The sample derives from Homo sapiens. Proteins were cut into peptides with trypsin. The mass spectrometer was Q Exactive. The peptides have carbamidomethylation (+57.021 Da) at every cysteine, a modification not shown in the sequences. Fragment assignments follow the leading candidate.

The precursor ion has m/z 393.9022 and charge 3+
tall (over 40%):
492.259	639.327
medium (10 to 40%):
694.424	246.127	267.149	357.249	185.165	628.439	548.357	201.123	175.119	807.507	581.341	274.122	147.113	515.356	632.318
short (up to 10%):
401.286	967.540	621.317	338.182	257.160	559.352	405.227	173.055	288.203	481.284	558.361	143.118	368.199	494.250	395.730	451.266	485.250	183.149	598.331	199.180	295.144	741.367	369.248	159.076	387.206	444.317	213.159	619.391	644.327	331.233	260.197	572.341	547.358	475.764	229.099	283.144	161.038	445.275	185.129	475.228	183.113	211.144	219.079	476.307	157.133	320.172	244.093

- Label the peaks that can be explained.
  147.113 (y_1), 185.165 (a_2), 213.159 (b_2), 260.197 (y_2), 320.172 (internal-LSH-H2O), 338.182 (internal-LSH), 357.249 (y_3), 387.206 (internal-ICI), 451.266 (internal-ILSH), 475.764 (y_8-NH3^2+), 581.341 (y_5), 694.424 (y_6), 807.507 (y_7), 967.540 (y_8)

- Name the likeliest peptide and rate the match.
  VICILSHPIK
Assignment confidence: confident